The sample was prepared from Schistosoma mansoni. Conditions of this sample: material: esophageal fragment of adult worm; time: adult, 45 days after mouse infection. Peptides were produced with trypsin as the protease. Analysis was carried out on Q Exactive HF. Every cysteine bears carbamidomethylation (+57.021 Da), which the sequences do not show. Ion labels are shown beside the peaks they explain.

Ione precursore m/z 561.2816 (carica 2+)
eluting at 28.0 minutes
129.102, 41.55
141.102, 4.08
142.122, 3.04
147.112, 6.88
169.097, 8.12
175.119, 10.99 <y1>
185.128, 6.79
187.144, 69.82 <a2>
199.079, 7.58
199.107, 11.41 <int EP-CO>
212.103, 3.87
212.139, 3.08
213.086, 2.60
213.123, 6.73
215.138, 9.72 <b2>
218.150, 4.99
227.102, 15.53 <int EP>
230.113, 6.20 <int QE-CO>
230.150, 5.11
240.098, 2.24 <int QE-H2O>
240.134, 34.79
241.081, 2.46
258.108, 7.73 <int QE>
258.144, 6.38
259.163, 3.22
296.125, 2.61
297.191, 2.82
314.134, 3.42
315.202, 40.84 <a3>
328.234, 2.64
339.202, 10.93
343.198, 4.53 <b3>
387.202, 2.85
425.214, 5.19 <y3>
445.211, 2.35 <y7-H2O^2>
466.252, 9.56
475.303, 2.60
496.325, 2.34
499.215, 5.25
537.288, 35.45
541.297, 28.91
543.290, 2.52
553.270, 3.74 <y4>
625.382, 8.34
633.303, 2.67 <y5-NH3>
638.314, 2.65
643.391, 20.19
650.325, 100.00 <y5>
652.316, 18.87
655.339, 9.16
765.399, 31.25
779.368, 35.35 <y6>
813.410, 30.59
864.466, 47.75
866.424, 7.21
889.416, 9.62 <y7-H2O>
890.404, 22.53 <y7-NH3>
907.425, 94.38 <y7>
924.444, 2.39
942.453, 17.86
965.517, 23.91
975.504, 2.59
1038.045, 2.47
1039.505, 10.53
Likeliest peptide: TIQEPQSYR
Match confidence: 99%
Modifications: none | Precursor mass error: -2.4 ppm | Cleavages seen: 6 of 8